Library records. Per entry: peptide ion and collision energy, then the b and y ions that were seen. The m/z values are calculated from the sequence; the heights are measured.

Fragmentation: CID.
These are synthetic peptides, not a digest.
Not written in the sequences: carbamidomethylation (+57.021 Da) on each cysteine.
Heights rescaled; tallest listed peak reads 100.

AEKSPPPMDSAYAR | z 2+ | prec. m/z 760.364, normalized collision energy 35
246.156 <1> (y2) / 329.182 <10> (b3) / 407.182 <1> (y7 2+) / 409.219 <1> (y3) / 416.214 <28> (b4) /
455.708 <1> (y8 2+) / 477.223 <1> (b9 2+) / 480.257 <1> (y4) / 504.234 <8> (y9 2+) / 513.267 <3> (b5) /
552.761 <33> (y10 2+) / 556.258 <1> (b11 2+) / 567.289 <12> (y5) / 596.277 <7> (y11 2+) / 610.320 <1> (b6) /
660.324 <18> (y12 2+) / 673.308 <1> (b13 2+) / 682.315 <3> (y6) / 707.372 <5> (b7) / 813.356 <1> (y7) /
838.413 <1> (b8) / 910.409 <7> (y8) / 953.440 <7> (b9) / 1007.461 <15> (y9) / 1040.472 <1> (b10) /
1104.514 <100> (y10) / 1111.509 <1> (b11) / 1191.546 <28> (y11) / 1274.572 <1> (b12) / 1319.641 <1> (y12) /
1345.609 <2> (b13)

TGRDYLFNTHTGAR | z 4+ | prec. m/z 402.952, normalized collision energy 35
152.092 <1> (y3 2+) / 158.092 <1> (b3 2+) / 159.076 <1> (b2) / 175.119 <1> (y1) / 181.100 <1> (y5 3+) /
202.616 <1> (y4 2+) / 214.782 <1> (y6 3+) / 215.606 <4> (b4 2+) / 246.156 <1> (y2) / 271.146 <2> (y5 2+) /
297.138 <4> (b5 2+) / 301.819 <14> (y8 3+) / 303.178 <2> (y3) / 315.178 <1> (b3) / 321.670 <5> (y6 2+) /
339.514 <1> (y9 3+) / 353.680 <26> (b6 2+) / 378.691 <24> (y7 2+) / 402.528 <1> (b10 3+) / 404.225 <1> (y4) /
427.214 <4> (b7 2+) / 430.204 <3> (b4) / 432.211 <1> (y11 3+) / 436.211 <1> (b11 3+) / 452.225 <100> (y8 2+) /
455.218 <1> (b12 3+) / 484.235 <3> (b8 2+) / 484.244 <3> (y12 3+) / 508.767 <8> (y9 2+) / 534.759 <1> (b9 2+) /
541.284 <2> (y5) / 590.299 <4> (y10 2+) / 593.268 <8> (b5) / 603.289 <1> (b10 2+) / 642.332 <2> (y6) /
647.812 <1> (y11 2+) / 682.323 <1> (b12 2+) / 706.352 <8> (b6) / 725.863 <1> (y12 2+) / 754.374 <1> (y13 2+) /
756.375 <1> (y7) / 853.420 <1> (b7) / 903.443 <1> (y8)

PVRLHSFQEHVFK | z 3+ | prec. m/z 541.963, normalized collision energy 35
177.118 <1> (b3 2+) / 197.128 <2> (b2) / 265.658 <1> (y4 2+) / 294.181 <34> (y2) / 302.190 <24> (b5 2+) /
330.179 <5> (y5 2+) / 345.706 <33> (b6 2+) / 353.230 <5> (b3) / 393.250 <10> (y3) / 394.208 <4> (y6 2+) /
419.240 <35> (b7 2+) / 466.314 <11> (b4) / 467.743 <10> (y7 2+) / 483.269 <20> (b8 2+) / 511.259 <65> (y8 2+) /
530.309 <89> (y4) / 547.791 <7> (b9 2+) / 579.788 <3> (y9 2+) / 603.373 <47> (b5) / 616.320 <95> (b10 2+) /
636.330 <3> (y10 2+) / 659.351 <21> (y5) / 665.854 <89> (b11 2+) / 690.405 <11> (b6) / 714.381 <19> (y11 2+) /
739.389 <100> (b12 2+) / 763.915 <8> (y12 2+) / 787.410 <32> (y6) / 837.473 <7> (b7) / 934.478 <14> (y7) /
965.532 <2> (b8) / 1021.510 <9> (y8) / 1094.574 <3> (b9) / 1158.569 <1> (y9) / 1231.633 <1> (b10)

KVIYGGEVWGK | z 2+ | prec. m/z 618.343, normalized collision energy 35
204.134 <6> (y2) / 228.171 <8> (b2) / 341.255 <13> (b3) / 374.205 <1> (b7 2+) / 390.214 <19> (y3) /
423.740 <1> (b8 2+) / 448.219 <1> (y8 2+) / 489.282 <12> (y4) / 504.318 <17> (b4) / 516.779 <1> (b9 2+) /
545.290 <1> (b10 2+) / 554.295 <1> (y10 2+) / 561.340 <5> (b5) / 618.325 <1> (y5) / 618.361 <1> (b6) /
675.346 <11> (y6) / 732.367 <54> (y7) / 747.404 <10> (b7) / 846.472 <19> (b8) / 895.431 <85> (y8) /
1008.515 <100> (y9) / 1032.551 <16> (b9) / 1089.573 <8> (b10) / 1107.583 <61> (y10)

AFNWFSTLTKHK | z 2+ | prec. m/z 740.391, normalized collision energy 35
219.113 <3> (b2) / 284.172 <18> (y2) / 333.156 <25> (b3) / 364.227 <1> (y6 2+) / 412.267 <7> (y3) /
481.277 <13> (y8 2+) / 513.314 <21> (y4) / 519.235 <16> (b4) / 574.317 <14> (y9 2+) / 626.398 <14> (y5) /
631.338 <63> (y10 2+) / 666.303 <16> (b5) / 667.338 <21> (b11 2+) / 704.872 <31> (y11 2+) / 727.446 <20> (y6) /
753.336 <4> (b6) / 814.478 <76> (y7) / 854.383 <6> (b7) / 961.547 <100> (y8) / 967.467 <7> (b8) /
1068.515 <12> (b9) / 1147.626 <29> (y9) / 1196.610 <7> (b10) / 1261.669 <10> (y10) / 1333.669 <7> (b11)